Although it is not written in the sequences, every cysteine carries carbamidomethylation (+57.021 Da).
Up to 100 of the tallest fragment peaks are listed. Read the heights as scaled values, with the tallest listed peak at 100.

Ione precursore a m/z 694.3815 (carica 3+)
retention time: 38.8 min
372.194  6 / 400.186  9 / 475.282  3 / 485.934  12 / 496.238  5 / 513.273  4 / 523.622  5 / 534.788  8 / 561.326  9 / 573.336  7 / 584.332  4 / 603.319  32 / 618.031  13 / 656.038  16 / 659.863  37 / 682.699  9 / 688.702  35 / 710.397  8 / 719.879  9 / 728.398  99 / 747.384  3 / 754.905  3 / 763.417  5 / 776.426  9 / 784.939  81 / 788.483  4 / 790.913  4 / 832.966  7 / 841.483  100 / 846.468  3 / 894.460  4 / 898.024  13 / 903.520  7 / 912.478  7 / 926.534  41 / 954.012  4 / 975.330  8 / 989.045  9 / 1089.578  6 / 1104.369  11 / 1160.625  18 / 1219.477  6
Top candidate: DNGLLLHIHRAMHAVIDR
Conf.: almost certain
Next best: none close
Monoisotopic mass: 2080.1112 Da
Error: +5.5 ppm
Cleavages seen: 13 of 17
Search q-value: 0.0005
Protein: Ribulose bisphosphate carboxylase large chain (rbcL, O03042)
Location: 286-303
Measured neutral mass: 2080.123 Da
Order taken from the database: A11-M12, A14-D17
Peak identities:
ion	m/z
y14 2+	841.483
y12 2+	728.398
y13 2+	784.939
y16 2+	926.534
y11 2+	659.863
precursor-NH3 3+	688.702
y10 2+	603.319
y17 3+	656.038
y15 2+	898.024
y12-NH3 2+	719.879
y13-NH3 2+	776.426
b4	400.186
y9 2+	534.788
y6	710.397
y5	573.336
y14-NH3 2+	832.966
y8	912.478
b7	763.417
b5-NH3	496.238
b5	513.273
b17 2+	954.012
y8-H2O	894.460
b13 2+	754.905

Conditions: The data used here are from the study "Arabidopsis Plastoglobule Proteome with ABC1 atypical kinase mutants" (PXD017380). This sample is of Arabidopsis thaliana origin. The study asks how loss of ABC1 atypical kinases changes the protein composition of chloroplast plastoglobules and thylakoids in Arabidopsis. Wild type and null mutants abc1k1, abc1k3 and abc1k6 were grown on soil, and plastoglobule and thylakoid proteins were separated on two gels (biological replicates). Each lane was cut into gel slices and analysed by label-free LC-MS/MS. Conditions of this sample: strain: Col-0; time: 2.5 weeks growth; medium: soil, 16 hour photoperiod. Proteins were subjected to digestion with trypsin. Source instrument: Q Exactive.